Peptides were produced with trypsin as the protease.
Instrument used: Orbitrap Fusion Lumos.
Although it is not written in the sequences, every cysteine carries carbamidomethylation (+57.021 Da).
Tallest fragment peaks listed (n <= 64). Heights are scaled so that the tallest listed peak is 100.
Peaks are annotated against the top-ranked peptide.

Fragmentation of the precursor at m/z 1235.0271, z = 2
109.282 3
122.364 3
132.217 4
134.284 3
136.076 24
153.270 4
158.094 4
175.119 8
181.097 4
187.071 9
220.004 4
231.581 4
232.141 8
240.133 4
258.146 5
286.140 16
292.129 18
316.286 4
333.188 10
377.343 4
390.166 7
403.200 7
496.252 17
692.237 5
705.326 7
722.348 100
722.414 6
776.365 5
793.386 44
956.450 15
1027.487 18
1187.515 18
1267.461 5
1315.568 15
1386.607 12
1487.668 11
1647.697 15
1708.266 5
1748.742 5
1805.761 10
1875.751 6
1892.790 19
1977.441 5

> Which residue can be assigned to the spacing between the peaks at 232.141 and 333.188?
The residue matching the gap of 101.047 is threonine (T), residue mass 101.048.

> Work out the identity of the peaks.
175.119 y1; 232.141 y2; 333.188 y3; 496.252 y4; 722.348 y6; 793.386 y7; 956.450 y8; 1027.487 y9; 1187.515 y10; 1315.568 y11; 1386.607 y12; 1487.668 y13; 1647.697 y14; 1748.742 y15; 1805.761 y16; 1892.790 y17; 187.071 b2; 286.140 b3; 158.094 y1-NH3; 705.326 y6-NH3; 776.365 y7-NH3; 1875.751 y17-NH3; 258.146 a3; 292.129 internal YQ; 390.166 internal PEY; 403.200 internal AYAP; 136.076 Y immonium

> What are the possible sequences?
EGVYQSGTCTAQCAYAPEYTGR [99%]

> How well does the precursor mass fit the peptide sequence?
Calculation gives m/z 1235.0259, hence an error of +1.0 ppm.

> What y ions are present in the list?
y1, y2, y3, y4, y6, y7, y8, y9, y10, y11, y12, y13, y14, y15, y16 and y17.